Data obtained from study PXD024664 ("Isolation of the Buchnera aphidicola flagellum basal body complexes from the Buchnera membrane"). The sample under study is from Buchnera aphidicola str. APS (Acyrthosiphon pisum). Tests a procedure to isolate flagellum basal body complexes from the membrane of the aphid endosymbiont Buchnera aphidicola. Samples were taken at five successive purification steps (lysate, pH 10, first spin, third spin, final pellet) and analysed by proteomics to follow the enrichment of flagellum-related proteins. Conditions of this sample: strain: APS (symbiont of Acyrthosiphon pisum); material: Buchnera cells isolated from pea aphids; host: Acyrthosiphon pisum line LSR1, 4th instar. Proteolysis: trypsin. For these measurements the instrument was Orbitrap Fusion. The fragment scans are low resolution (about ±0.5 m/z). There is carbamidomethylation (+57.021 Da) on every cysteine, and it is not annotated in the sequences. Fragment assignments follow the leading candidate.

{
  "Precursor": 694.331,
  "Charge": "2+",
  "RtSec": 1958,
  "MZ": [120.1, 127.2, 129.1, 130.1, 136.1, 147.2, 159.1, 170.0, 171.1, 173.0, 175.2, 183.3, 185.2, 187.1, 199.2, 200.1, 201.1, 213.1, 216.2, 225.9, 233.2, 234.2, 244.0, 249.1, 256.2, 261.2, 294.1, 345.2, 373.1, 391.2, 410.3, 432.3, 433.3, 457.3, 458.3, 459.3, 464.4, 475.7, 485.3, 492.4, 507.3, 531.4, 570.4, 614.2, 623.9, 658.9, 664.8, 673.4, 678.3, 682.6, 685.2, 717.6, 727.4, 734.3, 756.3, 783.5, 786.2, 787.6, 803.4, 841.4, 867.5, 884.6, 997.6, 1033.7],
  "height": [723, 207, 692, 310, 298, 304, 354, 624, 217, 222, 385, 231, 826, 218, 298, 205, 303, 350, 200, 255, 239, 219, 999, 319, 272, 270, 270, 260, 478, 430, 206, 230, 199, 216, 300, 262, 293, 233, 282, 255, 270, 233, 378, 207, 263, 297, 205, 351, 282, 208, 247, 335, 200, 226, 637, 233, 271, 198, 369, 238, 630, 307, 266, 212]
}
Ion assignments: y(1) +K (147.2) | y(2) +M[Oxidation] (294.1) | y(3) +Y (457.3) | y(4) +L (570.4) | y(6) +GE (756.3) | y(7) +Q (884.6) | y(8) +I (997.6) | b(2) +EN (244.0) | b(3) +F (391.2) | y(1)-H2O (129.1) | b(3)-H2O (373.1) | a(2) (216.2) | precursor-H2O++ (685.2) | immonium F (120.1) | immonium Y (136.1)
Peptide call: ENFIQGELYM[Oxidation]K
Confidence: 99%
Modified residues: oxidation on M10 | Chemical formula: C62H94N14O20S | Monoisotopic mass: 1386.6490 Da | Explained intensity: 31% | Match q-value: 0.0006 | Source protein: FKBP-type peptidyl-prolyl cis-trans isomerase FkpA (fkpA, P57599) | Protein positions: 112-122 | Measured neutral mass: 1386.647 Da